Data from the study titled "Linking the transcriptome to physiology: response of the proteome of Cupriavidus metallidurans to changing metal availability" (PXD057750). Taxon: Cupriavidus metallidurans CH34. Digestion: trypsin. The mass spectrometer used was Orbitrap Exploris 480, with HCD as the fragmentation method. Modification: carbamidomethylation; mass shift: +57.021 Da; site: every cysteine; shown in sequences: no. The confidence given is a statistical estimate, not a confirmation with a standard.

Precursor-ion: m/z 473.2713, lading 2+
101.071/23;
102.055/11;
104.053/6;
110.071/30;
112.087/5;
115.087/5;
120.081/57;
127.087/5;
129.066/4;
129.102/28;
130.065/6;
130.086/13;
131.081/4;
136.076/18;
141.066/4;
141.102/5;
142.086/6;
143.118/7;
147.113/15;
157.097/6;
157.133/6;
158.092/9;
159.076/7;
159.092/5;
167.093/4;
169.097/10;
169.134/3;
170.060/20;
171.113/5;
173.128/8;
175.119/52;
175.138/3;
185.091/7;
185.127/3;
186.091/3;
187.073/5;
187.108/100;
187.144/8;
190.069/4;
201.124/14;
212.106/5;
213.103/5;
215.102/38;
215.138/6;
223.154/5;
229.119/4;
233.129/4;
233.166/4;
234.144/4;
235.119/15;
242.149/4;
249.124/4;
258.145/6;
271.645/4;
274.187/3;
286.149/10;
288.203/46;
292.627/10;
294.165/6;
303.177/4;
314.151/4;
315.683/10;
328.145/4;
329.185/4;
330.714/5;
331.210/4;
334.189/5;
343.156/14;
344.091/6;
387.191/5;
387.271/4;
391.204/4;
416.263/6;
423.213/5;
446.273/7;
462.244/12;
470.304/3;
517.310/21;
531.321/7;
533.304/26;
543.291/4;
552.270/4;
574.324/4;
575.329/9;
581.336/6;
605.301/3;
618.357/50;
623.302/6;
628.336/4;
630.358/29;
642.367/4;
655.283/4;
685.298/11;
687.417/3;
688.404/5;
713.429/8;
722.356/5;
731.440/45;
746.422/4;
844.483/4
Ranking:
  DVLTTLQR [99%]
Modifications: none; Chemical formula: C40H72N12O14; Share of listed intensity explained: 34%; Bond coverage: 6 of 7; Source protein: Exodeoxyribonuclease 7 large subunit (xseA, Q1LR02); Residues: 188-195; Measured neutral mass: 944.528 Da; Stretches of unproven order: D1-V2
Labelled peaks: 101.071 = imm Q; 112.087 = imm R-NH3; 158.092 = y1-NH3; 175.119 = y1; 187.108 = a2; 215.102 = b2; 286.149 = y2-NH3; 303.177 = y2; 416.263 = y3; 517.310 = y4; 618.357 = y5; 713.429 = y6-H2O; 731.440 = y6